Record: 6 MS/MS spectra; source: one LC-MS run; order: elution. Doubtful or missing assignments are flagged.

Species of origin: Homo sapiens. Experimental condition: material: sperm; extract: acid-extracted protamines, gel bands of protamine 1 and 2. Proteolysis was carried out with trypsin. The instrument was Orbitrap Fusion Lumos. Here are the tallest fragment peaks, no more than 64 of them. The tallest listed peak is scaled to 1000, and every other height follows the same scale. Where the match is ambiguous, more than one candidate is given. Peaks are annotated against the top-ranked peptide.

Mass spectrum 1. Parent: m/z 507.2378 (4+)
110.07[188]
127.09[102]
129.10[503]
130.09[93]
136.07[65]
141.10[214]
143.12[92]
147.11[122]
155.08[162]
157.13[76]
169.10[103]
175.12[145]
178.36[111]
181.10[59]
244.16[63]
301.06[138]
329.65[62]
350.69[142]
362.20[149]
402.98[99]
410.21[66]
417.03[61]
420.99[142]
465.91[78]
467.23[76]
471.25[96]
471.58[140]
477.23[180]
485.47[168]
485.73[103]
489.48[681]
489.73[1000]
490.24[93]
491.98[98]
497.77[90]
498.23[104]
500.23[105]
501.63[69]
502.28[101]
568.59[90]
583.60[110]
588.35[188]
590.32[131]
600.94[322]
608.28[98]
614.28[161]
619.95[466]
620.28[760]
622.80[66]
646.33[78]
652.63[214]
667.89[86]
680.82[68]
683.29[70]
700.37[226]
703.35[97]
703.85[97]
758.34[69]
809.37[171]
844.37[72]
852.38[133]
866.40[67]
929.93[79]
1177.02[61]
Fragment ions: 147.11 (y1); 362.20 (y3); 477.23 (y4); 590.32 (y5); 485.73 (y8++); 758.34 (y12++); 852.38 (y14++); 568.59 (y14+++); 600.94 (y15+++); 619.95 (y16+++); 489.48 (y17++++); 169.10 (b2); 129.10 (y1-H2O); 130.09 (y1-NH3); 141.10 (a2); 110.07 (imm. H); 489.73 (y17++++ 13C); 620.28 (y16+++ 13C)
Putative peptide: APGPSTC[+57.0215]QKEN[+0.9840]QHLDSQK 55% or APGPSTC[+57.0215]QKENQ[+0.9840]HLDSQK 40%
These differ only in where the modification sits.
From protein: A-kinase anchor protein 4 (AKAP4, Q5JQC9) | Location: 606-623

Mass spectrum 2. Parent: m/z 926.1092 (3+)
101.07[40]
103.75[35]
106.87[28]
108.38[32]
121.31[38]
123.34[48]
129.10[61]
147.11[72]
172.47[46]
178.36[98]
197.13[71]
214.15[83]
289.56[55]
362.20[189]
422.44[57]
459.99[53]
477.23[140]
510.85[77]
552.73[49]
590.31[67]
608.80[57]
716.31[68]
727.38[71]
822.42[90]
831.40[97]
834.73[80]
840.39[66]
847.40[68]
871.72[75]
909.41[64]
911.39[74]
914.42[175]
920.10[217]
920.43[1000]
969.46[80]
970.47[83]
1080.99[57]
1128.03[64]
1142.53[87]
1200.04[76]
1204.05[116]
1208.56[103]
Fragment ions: 147.11 (y1); 362.20 (y3); 477.23 (y4); 590.31 (y5); 727.38 (y6); 970.47 (y8); 822.42 (b7); 129.10 (y1-H2O); 101.07 (a1); 214.15 (a2); 920.10 (precursor-H2O+++); 920.43 (precursor-NH3+++)
Putative peptide: QLESHRAPGPSTC[+57.0215]QKEN[+0.9840]QHLDSQK 45% or QLESHRAPGPSTC[+57.0215]QKENQHLDSQK as its M+1 isotope 15% or QLESHRAPGPSTC[+57.0215]QKENQ[+0.9840]HLDSQK 15% or QLESHRAPGPSTC[+57.0215]Q[+0.9840]KENQHLDSQK 10%
The 1 Da shift has two readings: isotope or deamidation.
From protein: A-kinase anchor protein 4 (AKAP4, Q5JQC9) | Location: 600-623

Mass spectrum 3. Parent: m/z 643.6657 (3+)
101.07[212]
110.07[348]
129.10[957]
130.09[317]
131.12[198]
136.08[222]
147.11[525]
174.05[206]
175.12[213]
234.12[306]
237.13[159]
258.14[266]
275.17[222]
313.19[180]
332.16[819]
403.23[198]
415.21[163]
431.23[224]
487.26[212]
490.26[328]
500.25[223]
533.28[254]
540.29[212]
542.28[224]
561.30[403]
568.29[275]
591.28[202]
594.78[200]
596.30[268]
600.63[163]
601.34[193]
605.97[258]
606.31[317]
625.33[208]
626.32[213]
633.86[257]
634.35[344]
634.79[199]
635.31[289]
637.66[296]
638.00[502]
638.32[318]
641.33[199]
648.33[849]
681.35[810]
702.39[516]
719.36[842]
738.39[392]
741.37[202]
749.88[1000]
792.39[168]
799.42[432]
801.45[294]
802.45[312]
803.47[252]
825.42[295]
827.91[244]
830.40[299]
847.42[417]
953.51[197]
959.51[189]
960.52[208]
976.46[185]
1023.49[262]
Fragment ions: 147.11 (y1); 275.17 (y2); 403.23 (y4); 490.26 (y5); 561.30 (y6); 648.33 (y7); 719.36 (y8); 847.42 (y9); 976.46 (y10); 596.30 (y12++); 681.35 (y14++); 749.88 (y15++); 500.25 (y15+++); 799.42 (y16++); 533.28 (y16+++); 605.97 (y17+++); 332.16 (b2); 431.23 (b3); 568.29 (b4); 738.39 (b6); 825.42 (b7); 953.51 (b8); 641.33 (b11++); 792.39 (b15++); 827.91 (b16++); 129.10 (y1-H2O); 130.09 (y1-NH3); 258.14 (y2-NH3); 830.40 (y9-NH3); 415.21 (y9-H2O++); 741.37 (y15-NH3++); 540.29 (a4); 637.66 (precursor-H2O+++); 237.13 (internal VH); 101.07 (imm. Q); 110.07 (imm. H); 606.31 (y17+++ 13C); 638.00 (precursor-H2O+++ 13C)
Putative peptide: LW[+31.9898]VHGLSKEQASASGAQK 90%
Cleavages seen: 16 of 17 | From protein: Semenogelin-2 (SEMG2, Q02383) | Location: 166-183

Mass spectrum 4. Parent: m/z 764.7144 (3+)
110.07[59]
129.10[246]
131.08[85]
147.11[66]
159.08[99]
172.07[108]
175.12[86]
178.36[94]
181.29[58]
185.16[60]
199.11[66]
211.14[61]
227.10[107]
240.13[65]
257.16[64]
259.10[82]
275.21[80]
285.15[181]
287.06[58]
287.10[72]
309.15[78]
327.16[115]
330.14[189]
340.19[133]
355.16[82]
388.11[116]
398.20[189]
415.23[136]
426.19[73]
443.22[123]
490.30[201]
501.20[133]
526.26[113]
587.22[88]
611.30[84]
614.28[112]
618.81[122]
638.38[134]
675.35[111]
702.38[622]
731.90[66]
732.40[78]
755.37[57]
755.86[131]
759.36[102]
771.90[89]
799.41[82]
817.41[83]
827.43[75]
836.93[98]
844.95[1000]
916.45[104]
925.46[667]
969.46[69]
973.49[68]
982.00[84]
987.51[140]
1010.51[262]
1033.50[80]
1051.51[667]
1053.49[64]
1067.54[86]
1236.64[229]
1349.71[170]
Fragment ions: 147.11 (y1); 275.21 (y2); 490.30 (y4); 702.38 (y6); 817.41 (y7); 1051.51 (y9); 526.26 (y9++); 1236.64 (y11); 618.81 (y11++); 1349.71 (y12); 675.35 (y12++); 731.90 (y13++); 844.95 (y15++); 1067.54 (y19++); 159.08 (b2); 129.10 (y1-H2O); 1033.50 (y9-H2O); 916.45 (y16-NH3++); 426.19 (b5-H2O); 131.08 (a2); 199.11 (internal PE-CO); 227.10 (internal PE); 340.19 (internal PEI); 638.38 (internal PEILGK); 110.07 (imm. H); 732.40 (y13++ 13C)
Putative peptide: ASN[+0.9840]GLC[+57.0215]PEILGKPHDPDSQKK 85% or ASNGLC[+57.0215]PEILGKPHDPDSQKK as its M+1 isotope 5%
The 1 Da shift has two readings: isotope or deamidation.
Cleavages seen: 11 of 20 | From protein: Protein Flattop (CFAP126, Q5VTH2) | Location: 105-125

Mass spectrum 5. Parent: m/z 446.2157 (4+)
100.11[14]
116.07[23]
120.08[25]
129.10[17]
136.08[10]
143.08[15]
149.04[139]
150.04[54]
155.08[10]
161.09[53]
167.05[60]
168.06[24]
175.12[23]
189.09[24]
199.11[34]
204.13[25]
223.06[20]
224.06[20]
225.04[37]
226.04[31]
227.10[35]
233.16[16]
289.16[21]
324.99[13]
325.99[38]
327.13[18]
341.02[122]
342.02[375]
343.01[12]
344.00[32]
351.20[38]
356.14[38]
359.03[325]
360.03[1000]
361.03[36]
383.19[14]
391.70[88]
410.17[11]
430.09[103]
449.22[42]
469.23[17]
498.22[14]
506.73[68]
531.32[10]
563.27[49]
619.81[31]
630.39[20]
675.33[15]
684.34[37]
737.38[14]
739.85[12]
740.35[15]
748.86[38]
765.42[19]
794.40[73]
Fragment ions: 175.12 (y1); 289.16 (y2); 391.70 (y6++); 449.22 (y7++); 506.73 (y8++); 563.27 (y9++); 619.81 (y10++); 684.34 (y11++); 748.86 (y12++); 189.09 (b2); 383.19 (y6-NH3++); 498.22 (y8-NH3++); 675.33 (y11-H2O++); 739.85 (y12-H2O++); 740.35 (y12-NH3++); 161.09 (a2)
Putative peptide: TSPEELLN[+0.9840]DHARENR 99%
Cleavages seen: 10 of 14

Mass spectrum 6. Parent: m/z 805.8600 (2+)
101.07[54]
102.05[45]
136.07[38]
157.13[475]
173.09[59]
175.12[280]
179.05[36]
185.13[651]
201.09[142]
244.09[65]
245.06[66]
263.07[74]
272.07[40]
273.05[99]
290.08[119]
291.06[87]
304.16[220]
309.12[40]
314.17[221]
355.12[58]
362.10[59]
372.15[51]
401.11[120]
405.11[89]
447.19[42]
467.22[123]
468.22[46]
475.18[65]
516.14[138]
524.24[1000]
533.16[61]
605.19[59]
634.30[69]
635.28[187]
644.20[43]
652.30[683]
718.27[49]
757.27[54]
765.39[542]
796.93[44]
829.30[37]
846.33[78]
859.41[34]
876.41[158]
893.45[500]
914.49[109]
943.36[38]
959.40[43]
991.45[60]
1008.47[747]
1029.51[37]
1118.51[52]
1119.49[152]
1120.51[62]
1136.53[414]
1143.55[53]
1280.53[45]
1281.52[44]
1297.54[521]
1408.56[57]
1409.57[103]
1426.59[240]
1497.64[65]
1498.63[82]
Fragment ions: 175.12 (y1); 304.16 (y2); 467.22 (y3); 524.24 (y4); 652.30 (y5); 765.39 (y6); 893.45 (y7); 1008.47 (y8); 1297.54 (y10); 1426.59 (y11); 1497.64 (y12); 185.13 (b2); 314.17 (b3); 718.27 (b6); 846.33 (b7); 634.30 (y5-H2O); 635.28 (y5-NH3); 876.41 (y7-NH3); 991.45 (y8-NH3); 1408.56 (y11-H2O); 1409.57 (y11-NH3); 829.30 (b7-NH3); 157.13 (a2); 173.09 (internal AE-CO); 201.09 (internal AE); 244.09 (internal DQ); 272.07 (internal EC[+57.0215]-H2O); 290.08 (internal EC[+57.0215]); 405.11 (internal C[+57.0215]Q[+0.9840]D); 533.16 (internal C[+57.0215]Q[+0.9840]DQ); 101.07 (imm. Q); 102.05 (imm. E); 136.07 (imm. Y); 1498.63 (y12 13C)
Putative peptide: LAEC[+57.0215]Q[+0.9840]DQLQGYER 98%
Cleavages seen: 11 of 12 | From protein: Outer dense fiber protein 2 (ODF2, Q5BJF6) | Location: 610-622